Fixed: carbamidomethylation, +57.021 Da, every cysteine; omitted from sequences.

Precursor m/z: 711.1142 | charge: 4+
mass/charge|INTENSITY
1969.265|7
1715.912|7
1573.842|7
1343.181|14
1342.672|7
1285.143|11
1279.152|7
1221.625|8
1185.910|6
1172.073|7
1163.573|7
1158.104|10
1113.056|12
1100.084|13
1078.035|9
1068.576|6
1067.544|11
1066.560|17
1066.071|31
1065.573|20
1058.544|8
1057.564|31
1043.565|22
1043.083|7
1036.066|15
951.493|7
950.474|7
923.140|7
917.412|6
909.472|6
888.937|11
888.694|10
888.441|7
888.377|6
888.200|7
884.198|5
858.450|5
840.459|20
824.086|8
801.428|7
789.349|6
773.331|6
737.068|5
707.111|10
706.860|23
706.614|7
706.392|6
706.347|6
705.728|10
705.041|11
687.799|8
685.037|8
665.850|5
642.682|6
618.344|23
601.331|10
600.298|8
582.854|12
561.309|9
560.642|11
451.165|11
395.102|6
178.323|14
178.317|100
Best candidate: EKLETANRELEASLNLLQEDQNAGR
Probability: 90%
Modifications: none
Calculated mass: 2840.4264 Da
Precursor error: +0.4 ppm
Intensity explained: 25%
Cleavages seen: 11 of 24
Observed mass: 2840.428 Da
Order not fixed by the main ion series: E1-E4, A6-R8, E9-E11, A12-L14, D20-Q21, N22-G24
Identified fragments:
618.344  c5
665.850  c11++
685.037  b18+++
706.614  p-H2O++++
706.860  p-NH3++++
707.111  p-NH3++++ isotope
773.331  z7
789.349  y7
801.428  c14++
858.450  c15++
917.412  y8
950.474  y17++
1100.084  c19++
1113.056  z20++
1163.573  z21++
1221.625  c21++
1342.672  c24++
1343.181  c24++ isotope
1715.912  c15

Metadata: Proteins were proteolysed with trypsin. Ions fragmented via EThcD.